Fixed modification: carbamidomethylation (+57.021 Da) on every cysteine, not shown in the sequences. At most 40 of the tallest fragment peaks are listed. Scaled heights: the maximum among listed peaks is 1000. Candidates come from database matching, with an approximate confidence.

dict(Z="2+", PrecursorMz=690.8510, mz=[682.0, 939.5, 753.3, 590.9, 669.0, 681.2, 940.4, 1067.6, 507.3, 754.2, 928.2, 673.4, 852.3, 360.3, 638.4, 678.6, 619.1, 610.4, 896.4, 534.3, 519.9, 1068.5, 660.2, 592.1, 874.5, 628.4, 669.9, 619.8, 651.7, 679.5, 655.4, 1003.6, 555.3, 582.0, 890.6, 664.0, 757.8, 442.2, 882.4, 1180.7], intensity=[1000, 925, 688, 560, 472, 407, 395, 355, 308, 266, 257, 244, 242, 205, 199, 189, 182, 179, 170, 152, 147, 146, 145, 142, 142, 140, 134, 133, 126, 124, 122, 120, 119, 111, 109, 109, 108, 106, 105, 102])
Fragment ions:
mz,ion
360.3,y3+
442.2,b4+
507.3,y4+
534.3,y9++
582.0,y10-H2O++
590.9,y10++
610.4,b6-H2O+
628.4,b6+
638.4,y5+
682.0,prec-H2O++
753.3,y6+
754.2,y6+ isotope
852.3,y7+
874.5,b8+
939.5,y8+
940.4,y8+ isotope
1003.6,b9-H2O+
1067.6,y9+
1068.5,y9+ isotope
1180.7,y10+
Call: VTIQSVDMFGQR
Certainty: 99%
PTMs: none | Elemental formula: C59H97N17O19S | Calculated mass: 1379.6867 Da | Precursor mass error: +0.5 ppm | Backbone bonds with an ion: 8 of 11 | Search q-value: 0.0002 | Observed mass: 1379.687 Da | Order not fixed by the main ion series: V1-T2, G10-R12

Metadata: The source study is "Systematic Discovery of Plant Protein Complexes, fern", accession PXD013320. Source species: Ceratopteris richardii. Sample conditions: run type: fraction series; material: frond extract; extract: native extract, size exclusion chromatography. Enzyme used for proteolysis: trypsin. Acquisition was done on Orbitrap Fusion. Fragments were measured at unit resolution, so match them within 0.5 m/z.